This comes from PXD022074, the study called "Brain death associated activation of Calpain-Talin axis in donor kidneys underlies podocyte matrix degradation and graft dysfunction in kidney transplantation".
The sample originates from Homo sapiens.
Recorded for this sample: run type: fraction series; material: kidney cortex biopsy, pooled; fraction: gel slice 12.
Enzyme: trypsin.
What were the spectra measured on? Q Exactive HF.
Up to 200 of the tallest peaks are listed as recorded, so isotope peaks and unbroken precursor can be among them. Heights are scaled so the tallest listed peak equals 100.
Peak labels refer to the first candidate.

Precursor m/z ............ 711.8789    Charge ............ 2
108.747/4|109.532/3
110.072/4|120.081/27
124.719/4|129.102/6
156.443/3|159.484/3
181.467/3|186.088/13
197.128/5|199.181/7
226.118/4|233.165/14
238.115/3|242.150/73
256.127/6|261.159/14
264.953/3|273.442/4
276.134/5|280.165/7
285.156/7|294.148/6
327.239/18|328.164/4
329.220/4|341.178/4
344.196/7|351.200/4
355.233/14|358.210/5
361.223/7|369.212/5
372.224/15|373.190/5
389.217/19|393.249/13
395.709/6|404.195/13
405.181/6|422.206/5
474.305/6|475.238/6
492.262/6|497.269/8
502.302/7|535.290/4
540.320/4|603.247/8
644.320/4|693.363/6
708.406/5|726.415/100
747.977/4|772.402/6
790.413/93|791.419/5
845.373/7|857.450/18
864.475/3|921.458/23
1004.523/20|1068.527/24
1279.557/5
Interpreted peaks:
| m/z | ion |
|---|---|
| 294.148 | y_2 |
| 422.206 | y_3 |
| 535.290 | y_4 |
| 693.363 | y_6 |
| 790.413 | y_7 |
| 395.709 | y_7 2+ |
| 921.458 | y_8 |
| 1068.527 | y_9 |
| 242.150 | b_3 |
| 355.233 | b_4 |
| 502.302 | b_5 |
| 129.102 | y_1-H2O |
| 358.210 | y_3-CH4SO |
| 404.195 | y_3-H2O |
| 405.181 | y_3-NH3 |
| 726.415 | y_7-CH4SO |
| 772.402 | y_7-H2O |
| 857.450 | y_8-CH4SO |
| 1004.523 | y_9-CH4SO |
| 327.239 | a_4 |
| 474.305 | a_5 |
| 233.165 | internal IF-CO |
| 256.127 | internal PGT |
| 261.159 | internal IF |
| 369.212 | internal PGTI |
| 497.269 | internal PGTIQ |
| 120.081 | imm. F |
| 791.419 | y_7 isotope |
Top candidate: AGLIFMPGTIQM[Oxidation]K - 99%
Calculated mass: 1421.7411 Da
Precursor mass error: +1.5 ppm
Intensity explained: 71%
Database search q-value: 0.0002
Precursor neutral mass: 1421.743 Da
Order taken from the database: A1-L3, G8-T9, M12-K13